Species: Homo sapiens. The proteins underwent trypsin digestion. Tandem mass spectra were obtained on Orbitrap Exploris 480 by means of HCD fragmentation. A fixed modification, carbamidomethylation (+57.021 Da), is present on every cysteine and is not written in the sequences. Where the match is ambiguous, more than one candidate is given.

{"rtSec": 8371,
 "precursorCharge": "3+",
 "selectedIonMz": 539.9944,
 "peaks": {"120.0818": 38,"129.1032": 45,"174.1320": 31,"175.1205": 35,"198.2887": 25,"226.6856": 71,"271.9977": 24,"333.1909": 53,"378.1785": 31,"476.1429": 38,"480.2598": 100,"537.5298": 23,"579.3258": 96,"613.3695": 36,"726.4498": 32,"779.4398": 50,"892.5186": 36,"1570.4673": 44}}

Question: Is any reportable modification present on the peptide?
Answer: No, nothing to report.

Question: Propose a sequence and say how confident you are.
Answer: LKAVNSIISIVFGTR
Estimated probability: 0.99

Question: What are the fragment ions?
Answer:
480.2598,y(4)
579.3258,y(5)
333.1909,y(3)
779.4398,y(7)
120.0818,imm. F
892.5186,y(8)
613.3695,b(6)
175.1205,y(1)
726.4498,b(7)

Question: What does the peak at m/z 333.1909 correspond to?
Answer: m/z 333.1909: y(3), the last 3 residues (GTR), charge 1+.